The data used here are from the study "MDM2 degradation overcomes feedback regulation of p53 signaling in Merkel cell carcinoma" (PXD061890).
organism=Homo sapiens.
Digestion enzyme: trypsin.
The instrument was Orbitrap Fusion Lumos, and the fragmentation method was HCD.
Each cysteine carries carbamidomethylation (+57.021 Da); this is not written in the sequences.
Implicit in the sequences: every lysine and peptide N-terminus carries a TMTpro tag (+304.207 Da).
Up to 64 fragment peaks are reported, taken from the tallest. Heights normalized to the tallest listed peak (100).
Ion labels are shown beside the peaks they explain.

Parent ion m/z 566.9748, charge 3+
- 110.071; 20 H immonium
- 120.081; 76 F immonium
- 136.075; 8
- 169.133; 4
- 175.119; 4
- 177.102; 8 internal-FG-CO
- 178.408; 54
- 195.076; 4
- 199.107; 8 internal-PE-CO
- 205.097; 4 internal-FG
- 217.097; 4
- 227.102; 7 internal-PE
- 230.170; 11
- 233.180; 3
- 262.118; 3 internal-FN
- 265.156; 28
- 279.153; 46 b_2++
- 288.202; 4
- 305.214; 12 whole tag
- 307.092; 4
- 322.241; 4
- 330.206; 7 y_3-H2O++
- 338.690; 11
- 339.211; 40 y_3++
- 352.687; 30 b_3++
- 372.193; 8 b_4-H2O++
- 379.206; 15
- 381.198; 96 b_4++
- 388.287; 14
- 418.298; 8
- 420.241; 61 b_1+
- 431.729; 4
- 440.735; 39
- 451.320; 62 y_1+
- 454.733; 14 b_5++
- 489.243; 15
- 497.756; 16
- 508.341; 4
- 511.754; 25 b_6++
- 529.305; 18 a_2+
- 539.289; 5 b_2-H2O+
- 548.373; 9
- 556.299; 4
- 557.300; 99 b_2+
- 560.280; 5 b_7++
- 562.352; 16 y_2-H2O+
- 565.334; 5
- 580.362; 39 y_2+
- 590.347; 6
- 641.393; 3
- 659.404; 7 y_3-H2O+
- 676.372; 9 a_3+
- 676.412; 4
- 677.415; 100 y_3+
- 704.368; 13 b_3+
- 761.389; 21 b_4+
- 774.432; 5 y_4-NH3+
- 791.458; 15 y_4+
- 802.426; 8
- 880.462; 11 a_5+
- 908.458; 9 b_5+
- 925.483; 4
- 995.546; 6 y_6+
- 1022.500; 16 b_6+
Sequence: DHFGFNPEK
Probability: 0.99
Other contenders: nothing close
Modified residues: only the fixed ones | Molecular formula: C66[13C]14H117N15[15N]4O21 | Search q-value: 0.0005 | Protein's organism: Homo sapiens | Precursor neutral mass: 1697.903 Da